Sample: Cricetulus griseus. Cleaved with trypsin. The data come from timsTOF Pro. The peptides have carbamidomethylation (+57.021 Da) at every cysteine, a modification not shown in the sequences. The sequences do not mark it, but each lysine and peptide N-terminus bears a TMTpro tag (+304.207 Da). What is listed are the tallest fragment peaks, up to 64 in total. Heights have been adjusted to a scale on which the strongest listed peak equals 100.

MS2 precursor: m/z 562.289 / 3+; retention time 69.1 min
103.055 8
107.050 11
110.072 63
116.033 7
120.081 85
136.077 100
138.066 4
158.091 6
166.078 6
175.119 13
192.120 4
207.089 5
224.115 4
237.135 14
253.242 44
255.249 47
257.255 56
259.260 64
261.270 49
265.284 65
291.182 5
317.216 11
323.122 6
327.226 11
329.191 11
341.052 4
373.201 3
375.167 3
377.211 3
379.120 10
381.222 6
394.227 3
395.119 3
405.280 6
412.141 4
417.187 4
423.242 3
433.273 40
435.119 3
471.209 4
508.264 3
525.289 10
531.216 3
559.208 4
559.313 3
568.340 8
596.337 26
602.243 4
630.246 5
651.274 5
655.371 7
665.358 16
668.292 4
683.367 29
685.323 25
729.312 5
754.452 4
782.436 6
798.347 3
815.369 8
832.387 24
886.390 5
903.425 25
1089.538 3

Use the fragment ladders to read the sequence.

Precursor (3+) at m/z 562.289: neutral mass 1683.845 Da.

Reading from the C-terminal end, the y series starts at water plus a proton (19.018):
y1 175.119: +156.101 = R
y? 525.289: +350.170 = a gap that this step does not resolve
y? 685.323: +160.034 = C(+57.02)
y? 832.387: +147.064 = F
y? 903.425: +71.038 = A
MH+ - last y ion: 781.43 = a gap that this step does not resolve

We read the b series from the N-terminus, starting from a proton (1.007):
b1 433.273: +432.266 = Q with the terminal +304.21
b2 596.337: +163.064 = Y
b3 683.367: +87.030 = S
b4 782.436: +99.069 = V

The steps fix QYSVAFC{350.170}R, where a mass stands for residues that they leave open.

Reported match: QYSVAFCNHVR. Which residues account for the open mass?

The gap of 350.170 is NHV, calculated 350.170.
Its calculated mass is 1683.848 Da, and the precursor gives 1683.845.

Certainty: 0.99
Assignments: y1+ = 175.119; y4+ = 525.289; y5+ = 685.323; y6+ = 832.387; y7+ = 903.425; b1+ = 433.273; b2+ = 596.337; b3+ = 683.367; b4+ = 782.436; y1-NH3+ = 158.091; y4-NH3+ = 508.264; y5-NH3+ = 668.292; y6-NH3+ = 815.369; b3-H2O+ = 665.358; a1+ = 405.280; a2+ = 568.340; a3+ = 655.371; int(HV) = 237.135; int(CNH) = 412.141; int(FCNH) = 559.208; imm(H) = 110.072; imm(F) = 120.081; imm(Y) = 136.077